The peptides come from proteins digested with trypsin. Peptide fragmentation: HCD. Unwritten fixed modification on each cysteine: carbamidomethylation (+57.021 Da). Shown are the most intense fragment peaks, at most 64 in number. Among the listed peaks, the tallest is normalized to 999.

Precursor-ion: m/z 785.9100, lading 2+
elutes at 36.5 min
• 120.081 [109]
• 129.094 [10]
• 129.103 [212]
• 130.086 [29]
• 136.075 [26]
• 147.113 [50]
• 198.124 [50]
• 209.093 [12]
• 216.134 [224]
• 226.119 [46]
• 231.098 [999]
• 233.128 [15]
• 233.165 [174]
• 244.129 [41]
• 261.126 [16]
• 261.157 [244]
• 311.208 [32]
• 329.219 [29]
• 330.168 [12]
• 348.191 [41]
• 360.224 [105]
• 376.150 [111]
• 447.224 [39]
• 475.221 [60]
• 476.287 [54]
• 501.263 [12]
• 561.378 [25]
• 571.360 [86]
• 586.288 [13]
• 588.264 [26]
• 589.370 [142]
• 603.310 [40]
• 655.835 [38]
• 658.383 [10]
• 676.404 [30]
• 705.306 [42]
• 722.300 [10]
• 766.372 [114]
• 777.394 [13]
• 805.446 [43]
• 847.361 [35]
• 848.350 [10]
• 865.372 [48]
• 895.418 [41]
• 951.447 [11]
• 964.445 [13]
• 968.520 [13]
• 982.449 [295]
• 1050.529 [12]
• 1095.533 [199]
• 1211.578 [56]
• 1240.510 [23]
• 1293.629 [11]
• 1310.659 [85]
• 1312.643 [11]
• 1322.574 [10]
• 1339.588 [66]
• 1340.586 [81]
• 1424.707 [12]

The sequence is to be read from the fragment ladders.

Taking the precursor at m/z 785.9100 with its charge of 2+, we get a neutral mass of 1569.805 Da.

y ions: C-terminus first, starting mass water plus a proton (19.018):
y1 147.113: +128.095 = K
y3 360.224: +213.111 = possibly G + R, or N + V (order not shown)
y5 603.310: +243.086 = possibly D + Q, or E + N, or G + W (order not shown)
y6 766.372: +163.062 = Y
y7 895.418: +129.046 = E
y8 982.449: +87.031 = S
y9 1095.533: +113.084 = L/I
What is left from the last y ion to MH+: 475.28 = an open gap

In the b series, reading runs from the N-terminus and begins at a proton (1.007):
b2 261.157: +260.150 = possibly F + L/I (order not shown)
b3 348.191: +87.034 = S
b4 476.287: +128.096 = K
b5 589.370: +113.083 = L/I
b6 676.404: +87.034 = S
b7 805.446: +129.042 = E
b8 968.520: +163.074 = Y
b(n) 1310.659: +342.139 = an open gap
b(n) 1424.707: +114.048 = N
Beyond the last b ion, up to the whole peptide (MH+, less water): 128.10 = K

From b 1310.659, y 360.224 and the neutral mass: 99.06 = V

Result: [gap 260.150]SKLSEY[gap 243.086]VNK, incomplete where a mass is shown. L = Leu or Ile.

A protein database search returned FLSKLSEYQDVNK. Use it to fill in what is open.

- FL: calculated 260.152, observed 260.150
- QD: calculated 243.086, observed 243.086
The peptide's calculated mass is 1569.804 Da.

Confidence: high
Ions assigned:
- 982.449: y8
- 261.157: b2
- 216.134: internal SK
- 129.103: y1-H2O
- 1095.533: y9
- 233.165: a2
- 589.370: b5
- 766.372: y6
- 120.081: Imm-F
- 360.224: y3
- 571.360: b5-H2O
- 1310.659: b11
- 476.287: b4
- 198.124: internal SK-H2O
- 147.113: y1
- 805.446: b7
- 895.418: y7
- 244.129: y2-NH3
- 348.191: b3
- 603.310: y5
- 655.835: b11^2
- 311.208: internal LSK-H2O
- 676.404: b6
- 130.086: y1-NH3
- 329.219: internal LSK
- 136.075: Imm-Y
- 561.378: a5
- 964.445: y8-H2O
- 968.520: b8
- 586.288: y5-NH3
- 777.394: prec-NH3^2
- 330.168: internal LSE
- 1424.707: b12
- 1293.629: b11-NH3